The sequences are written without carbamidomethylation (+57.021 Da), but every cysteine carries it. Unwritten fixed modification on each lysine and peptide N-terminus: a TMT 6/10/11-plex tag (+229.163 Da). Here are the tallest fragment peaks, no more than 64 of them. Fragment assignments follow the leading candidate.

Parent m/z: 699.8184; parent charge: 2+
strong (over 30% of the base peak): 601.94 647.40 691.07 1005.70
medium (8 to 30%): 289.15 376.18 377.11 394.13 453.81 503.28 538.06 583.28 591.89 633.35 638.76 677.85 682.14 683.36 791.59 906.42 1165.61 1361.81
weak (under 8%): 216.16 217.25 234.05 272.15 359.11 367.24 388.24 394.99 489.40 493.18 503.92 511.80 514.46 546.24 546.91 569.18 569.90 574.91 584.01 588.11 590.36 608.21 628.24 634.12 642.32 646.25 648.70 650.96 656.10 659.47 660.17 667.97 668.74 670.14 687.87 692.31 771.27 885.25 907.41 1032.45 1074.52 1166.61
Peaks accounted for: 234.05 [y2 +QS] | 394.13 [y3 +C] | 493.18 [y4 +V] | 608.21 [y5 +D] | 771.27 [y6 +Y] | 885.25 [y7 +N] | 1032.45 [y8 +F] | 367.24 [b1 +H] | 514.46 [b2 +F] | 628.24 [b3 +N] | 791.59 [b4 +Y] | 906.42 [b5 +D] | 453.81 [b5^2] | 1005.70 [b6 +V] | 503.28 [b6^2] | 1165.61 [b7 +C] | 583.28 [b7^2] | 647.40 [b8^2 +Q] | 216.16 [y2-H2O] | 376.18 [y3-H2O] | 590.36 [y5-H2O] | 691.07 [precursor-H2O^2] | 394.99 [y3+i] | 907.41 [b5+i] | 1166.61 [b7+i]
Call: HFNYDVCQS, 0.99
Elemental formula: C58[13C]4H88N15[15N]O19S
Calculated mass: 1397.6237 Da
Mass error: -1.0 ppm
Explained intensity: 65%
Bond coverage: 8 of 8
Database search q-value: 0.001
Observed mass: 1397.622 Da
Cleavage: one end was not made by the enzyme
Stretches of unproven order: none

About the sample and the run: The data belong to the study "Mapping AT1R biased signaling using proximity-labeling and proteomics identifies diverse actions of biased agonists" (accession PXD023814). The biological source of the sample is Homo sapiens. Conditions of this sample: material: cells (streptavidin-enriched proximity-labeled proteins); genotype: doxycycline-inducible AT1R-APEX overexpression; extract: biotin-streptavidin enrichment; method: TMT multiplexed labeling, Orbitrap. Digested with trypsin. The experiment used CID for fragmentation. Expect fragment mass errors of up to 0.5 m/z.